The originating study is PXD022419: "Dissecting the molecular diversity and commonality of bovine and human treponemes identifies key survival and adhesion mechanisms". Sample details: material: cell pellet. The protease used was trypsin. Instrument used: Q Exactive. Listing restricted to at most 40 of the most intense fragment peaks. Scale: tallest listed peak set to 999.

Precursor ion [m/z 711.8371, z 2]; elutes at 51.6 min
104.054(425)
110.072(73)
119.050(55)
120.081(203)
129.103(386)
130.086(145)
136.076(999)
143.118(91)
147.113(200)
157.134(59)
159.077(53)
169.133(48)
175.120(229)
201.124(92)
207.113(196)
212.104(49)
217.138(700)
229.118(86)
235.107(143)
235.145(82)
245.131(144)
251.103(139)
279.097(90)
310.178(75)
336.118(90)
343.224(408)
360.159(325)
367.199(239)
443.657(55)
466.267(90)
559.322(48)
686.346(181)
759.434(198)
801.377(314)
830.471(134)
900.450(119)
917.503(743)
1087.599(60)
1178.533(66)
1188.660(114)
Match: MLDYVDGYVGYK
ID confidence: very high, 99%
Calculated monoisotopic mass: 1421.6537 Da; Error: +4.2 ppm; Matched intensity: 62%; Bond coverage: 9 of 11; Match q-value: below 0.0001; Measured neutral mass: 1421.660 Da; Stretches of unproven order: M1-L2, G7-Y8
Annotation:
104.05	imm. M
129.10	y1-H2O
130.09	y1-NH3
136.08	imm. Y
147.11	y1
201.12	internal LD-CO
217.14	a2
229.12	internal LD
245.13	b2
251.10	internal DY-CO
279.10	internal DY
310.18	y2
336.12	internal DGY
360.16	b3
367.20	y3
466.27	y4
686.35	y6
801.38	y7
900.45	y8
1178.53	y10
Apparently also in the isolation window: YATGISASLALAER (2+, m/z 711.88): y1 175.12, b2 235.11, y5 559.32, y7 759.43, y8 830.47, y9 917.50, y12 1188.66